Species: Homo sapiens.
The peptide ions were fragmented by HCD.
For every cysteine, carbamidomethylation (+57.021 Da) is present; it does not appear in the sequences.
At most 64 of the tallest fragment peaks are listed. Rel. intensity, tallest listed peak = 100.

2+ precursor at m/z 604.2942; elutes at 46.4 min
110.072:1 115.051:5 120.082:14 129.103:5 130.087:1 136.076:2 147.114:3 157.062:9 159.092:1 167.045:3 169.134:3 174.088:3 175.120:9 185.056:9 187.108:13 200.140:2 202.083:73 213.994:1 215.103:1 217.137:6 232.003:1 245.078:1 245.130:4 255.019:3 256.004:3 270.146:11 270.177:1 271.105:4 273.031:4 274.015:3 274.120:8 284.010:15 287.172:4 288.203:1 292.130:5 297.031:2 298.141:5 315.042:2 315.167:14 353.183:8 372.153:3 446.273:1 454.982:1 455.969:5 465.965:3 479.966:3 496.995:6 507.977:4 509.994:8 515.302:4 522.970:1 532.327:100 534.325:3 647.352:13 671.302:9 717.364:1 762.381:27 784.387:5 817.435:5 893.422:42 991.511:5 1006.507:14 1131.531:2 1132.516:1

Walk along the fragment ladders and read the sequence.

A precursor at m/z 604.2942 with charge 2+ means a neutral mass of 1206.574 Da.

Series: y; read from: C-terminus; start: water plus a proton (19.018):
y1 175.120: +156.102 = R
y2 288.203: +113.083 = L/I
y4 532.327: +244.124 = a gap that may be F + P, or L/I + M (this step gives no order)
y5 647.352: +115.025 = D
y6 762.381: +115.029 = D
y7 893.422: +131.041 = M
y8 1006.507: +113.085 = L/I
Last y ion to MH+: 201.07 = a gap that may be N + S (this step gives no order)

Series: b; read from: N-terminus; start: a proton (1.007):
b2 202.083: +201.076 = a gap that may be N + S (this step gives no order)
b3 315.167: +113.084 = L/I

Sequence with mass gaps: [201.076]LMDD[244.124]LR. L stands for leucine or isoleucine, which have the same mass.

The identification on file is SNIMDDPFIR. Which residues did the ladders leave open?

Gap 201.076 -> SN (201.075)
Gap 244.124 -> PF (244.121)
Peptide mass: 1206.570 Da (calculated).

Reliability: high
Labelled peaks: imm(F) = 120.082, a2+ = 174.088, y1+ = 175.120, b2-NH3+ = 185.056, b2+ = 202.083, PF internal = 245.130, a3+ = 287.172, y2+ = 288.203, b3-NH3+ = 298.141, b3+ = 315.167, y4-NH3+ = 515.302, y4+ = 532.327, y5+ = 647.352, y6+ = 762.381, y7+ = 893.422, y8+ = 1006.507